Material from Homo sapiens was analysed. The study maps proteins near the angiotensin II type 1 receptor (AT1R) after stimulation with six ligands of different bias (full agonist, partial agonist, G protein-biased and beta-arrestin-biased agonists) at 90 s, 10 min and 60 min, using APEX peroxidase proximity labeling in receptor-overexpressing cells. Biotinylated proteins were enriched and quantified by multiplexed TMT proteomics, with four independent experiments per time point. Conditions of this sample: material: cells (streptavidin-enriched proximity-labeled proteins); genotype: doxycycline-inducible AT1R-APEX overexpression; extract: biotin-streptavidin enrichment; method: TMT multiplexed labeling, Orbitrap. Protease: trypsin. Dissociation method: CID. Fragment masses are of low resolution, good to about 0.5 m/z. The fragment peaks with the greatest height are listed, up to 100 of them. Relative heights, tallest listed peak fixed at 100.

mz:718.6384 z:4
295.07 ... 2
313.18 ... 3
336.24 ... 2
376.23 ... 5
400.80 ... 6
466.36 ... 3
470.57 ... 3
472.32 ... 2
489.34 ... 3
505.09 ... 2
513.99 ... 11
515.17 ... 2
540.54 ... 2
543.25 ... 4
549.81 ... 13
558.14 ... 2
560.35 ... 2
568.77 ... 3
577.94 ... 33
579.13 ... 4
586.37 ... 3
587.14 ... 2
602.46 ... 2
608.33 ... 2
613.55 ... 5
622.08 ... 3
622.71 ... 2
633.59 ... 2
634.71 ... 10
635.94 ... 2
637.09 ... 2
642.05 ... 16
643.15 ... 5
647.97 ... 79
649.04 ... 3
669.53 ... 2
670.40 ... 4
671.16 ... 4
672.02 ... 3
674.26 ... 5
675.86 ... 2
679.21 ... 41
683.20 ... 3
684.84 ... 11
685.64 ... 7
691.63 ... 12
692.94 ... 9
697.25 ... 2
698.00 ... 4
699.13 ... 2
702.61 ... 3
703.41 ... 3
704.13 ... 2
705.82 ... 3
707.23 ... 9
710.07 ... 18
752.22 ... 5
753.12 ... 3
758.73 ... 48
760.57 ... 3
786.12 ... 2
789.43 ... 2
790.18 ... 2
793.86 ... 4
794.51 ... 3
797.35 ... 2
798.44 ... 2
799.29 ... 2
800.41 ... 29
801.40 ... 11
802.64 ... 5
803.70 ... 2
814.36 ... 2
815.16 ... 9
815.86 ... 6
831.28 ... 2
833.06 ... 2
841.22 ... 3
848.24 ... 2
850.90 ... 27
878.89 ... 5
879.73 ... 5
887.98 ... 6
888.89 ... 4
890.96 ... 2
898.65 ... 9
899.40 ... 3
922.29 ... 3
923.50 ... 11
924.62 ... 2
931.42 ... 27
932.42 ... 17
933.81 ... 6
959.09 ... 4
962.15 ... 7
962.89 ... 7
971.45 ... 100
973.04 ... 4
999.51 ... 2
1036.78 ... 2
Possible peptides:
- (tmt)-LEAQEMPSQLFTLGASEHSPLK(tmt) (prob. 0.99)
Formula: C122[13C]8H209N29[15N]2O39S; Monoisotopic mass: 2870.5254 Da; Precursor error: -0.3 ppm; From protein: Nectin-2 (NECTIN2, Q92692); Position in protein: 415-436; Measured neutral mass: 2870.524 Da
Interpreted peaks: 376.23 -> y1, 489.34 -> y2, 586.37 -> y3, 513.99 -> y7^2, 577.94 -> y9^2, 634.71 -> y10^2, 684.84 -> y11^2, 758.73 -> y12^2, 815.16 -> y13^2, 971.45 -> y16^2, 647.97 -> y16^3, 691.63 -> y17^3, 543.25 -> b3, 800.41 -> b5, 931.42 -> b6, 923.50 -> b15^2, 801.40 -> b5 M+1, 932.42 -> b6 M+1